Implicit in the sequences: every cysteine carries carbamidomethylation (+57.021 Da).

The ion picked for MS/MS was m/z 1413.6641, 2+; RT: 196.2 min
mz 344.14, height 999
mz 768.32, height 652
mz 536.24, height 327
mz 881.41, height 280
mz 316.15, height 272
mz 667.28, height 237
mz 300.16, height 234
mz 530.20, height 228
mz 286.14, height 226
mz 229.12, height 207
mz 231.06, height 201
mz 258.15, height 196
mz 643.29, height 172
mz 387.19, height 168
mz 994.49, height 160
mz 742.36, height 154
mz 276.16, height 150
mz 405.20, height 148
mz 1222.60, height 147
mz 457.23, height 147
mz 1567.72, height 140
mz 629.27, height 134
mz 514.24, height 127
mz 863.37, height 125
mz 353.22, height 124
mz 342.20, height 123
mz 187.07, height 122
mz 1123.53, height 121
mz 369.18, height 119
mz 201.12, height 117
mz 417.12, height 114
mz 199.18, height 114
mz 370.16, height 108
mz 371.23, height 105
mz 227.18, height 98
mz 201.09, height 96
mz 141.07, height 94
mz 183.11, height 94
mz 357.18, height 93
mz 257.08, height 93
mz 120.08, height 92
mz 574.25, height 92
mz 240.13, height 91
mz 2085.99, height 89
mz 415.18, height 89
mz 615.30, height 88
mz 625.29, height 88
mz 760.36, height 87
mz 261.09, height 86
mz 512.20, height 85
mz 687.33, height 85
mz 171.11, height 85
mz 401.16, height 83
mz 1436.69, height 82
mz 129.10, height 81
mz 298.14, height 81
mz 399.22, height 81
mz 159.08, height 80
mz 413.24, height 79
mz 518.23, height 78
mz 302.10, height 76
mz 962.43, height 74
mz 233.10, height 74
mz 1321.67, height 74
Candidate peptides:
* DDILN[Deamidated]AVAEMSVMDVVELITMMEEK	0.98
PTMs: deamidation on N5; Elemental formula: C119H200N26O44S4; Calculated monoisotopic mass: 2825.3095 Da; Cleavages seen: 17 of 24; Residues whose order the peaks leave open: N5-A6, A8-V12, E24-K25
Peak annotations: 276.16 is y2 +EK, 405.20 is y3 +E, 536.24 is y4 +M, 667.28 is y5 +M, 768.32 is y6 +T, 881.41 is y7 +I, 994.49 is y8 +L, 1123.53 is y9 +E, 1222.60 is y10 +V, 1321.67 is y11 +V, 1436.69 is y12 +D, 1567.72 is y13 +M, 231.06 is b2 +DD, 344.14 is b3 +I, 457.23 is b4 +L, 643.29 is b6 +N[Deamidated]A, 742.36 is b7 +V, 129.10 is y1-H2O, 258.15 is y2-H2O, 387.19 is y3-H2O, 518.23 is y4-H2O, 625.29 is b6-H2O, 316.15 is a3, 159.08 is internal-N[Deamidated]A-CO, 171.11 is internal-AV, 187.07 is internal-N[Deamidated]A, 199.18 is internal-IL-CO, 201.09 is internal-AE, 201.12 is internal-DI-CO, 227.18 is internal-IL, 229.12 is internal-DI, 233.10 is internal-TM, 261.09 is internal-EM, 286.14 is internal-N[Deamidated]AV, 300.16 is internal-LN[Deamidated]A, 342.20 is internal-DIL, 357.18 is internal-N[Deamidated]AVA, 399.22 is internal-LN[Deamidated]AV, 413.24 is internal-ILN[Deamidated]A

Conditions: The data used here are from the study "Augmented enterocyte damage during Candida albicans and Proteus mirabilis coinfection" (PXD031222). The study's record names Candida albicans and Proteus mirabilis HI4320. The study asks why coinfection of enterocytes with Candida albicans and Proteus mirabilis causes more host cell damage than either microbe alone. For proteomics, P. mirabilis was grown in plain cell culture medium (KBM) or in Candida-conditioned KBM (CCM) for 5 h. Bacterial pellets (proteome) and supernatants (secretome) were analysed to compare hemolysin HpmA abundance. Recorded for this sample: strain: HI4320; medium: KBM cell culture medium; treatment: none (unconditioned medium); time: 5 h. Peptides were produced with trypsin as the protease. These spectra were measured on Q Exactive HF.